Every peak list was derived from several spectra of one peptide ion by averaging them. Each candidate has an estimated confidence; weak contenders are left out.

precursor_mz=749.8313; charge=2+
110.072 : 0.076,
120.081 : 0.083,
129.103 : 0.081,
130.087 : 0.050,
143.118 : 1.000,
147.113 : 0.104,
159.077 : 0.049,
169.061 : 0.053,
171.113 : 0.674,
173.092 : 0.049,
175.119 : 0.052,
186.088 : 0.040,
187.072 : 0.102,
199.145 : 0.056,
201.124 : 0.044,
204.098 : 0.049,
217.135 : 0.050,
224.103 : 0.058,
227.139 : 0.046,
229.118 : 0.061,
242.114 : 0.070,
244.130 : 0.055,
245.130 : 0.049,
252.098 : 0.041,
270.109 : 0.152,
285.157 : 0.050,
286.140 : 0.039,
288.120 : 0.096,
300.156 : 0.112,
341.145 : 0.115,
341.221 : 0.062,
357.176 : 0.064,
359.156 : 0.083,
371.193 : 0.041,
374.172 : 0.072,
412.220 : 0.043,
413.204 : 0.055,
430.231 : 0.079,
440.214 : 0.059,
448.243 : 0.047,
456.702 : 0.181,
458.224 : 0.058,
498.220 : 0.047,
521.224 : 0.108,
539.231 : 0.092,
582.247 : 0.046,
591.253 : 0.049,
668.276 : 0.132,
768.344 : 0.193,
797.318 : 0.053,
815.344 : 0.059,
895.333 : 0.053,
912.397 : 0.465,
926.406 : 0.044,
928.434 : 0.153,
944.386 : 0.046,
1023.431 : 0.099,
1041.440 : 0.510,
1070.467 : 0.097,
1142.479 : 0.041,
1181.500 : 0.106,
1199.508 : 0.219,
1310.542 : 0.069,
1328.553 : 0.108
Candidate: AVEGTPFEC[Glutathione]LK (prob. 0.99)
Mods: glutathionylation on C9 | Chemical formula: C63H99N15O23S2 | Monoisotopic mass: 1497.6480 Da | Bond coverage: 8 of 10 | Taxon: Escherichia coli
Peak annotations:
mz,ion
120.081,immonium F
129.103,y1-H2O
130.087,y1-NH3
143.118,a2
147.113,y1
159.077,int. GT
169.061,int. EG-H2O
171.113,b2
187.072,int. EG
201.124,int. VE-CO
217.135,int. PF-CO
229.118,int. VE
245.130,int. PF
270.109,int. EGT-H2O
286.140,int. VEG
288.120,int. EGT
300.156,b3
357.176,b4
374.172,int. PFE
430.231,a5
440.214,b5-H2O
458.224,b5
521.224,y6^2
591.253,y8-H2O^2
668.276,y3
797.318,y4
895.333,int. PFEC[Glutathione]L
944.386,y5
1023.431,y6-H2O
1041.440,y6
1142.479,y7
1181.500,y8-H2O
1199.508,y8
1310.542,y9-H2O
1328.553,y9

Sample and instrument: Derived from Escherichia coli. Fragmentation by HCD.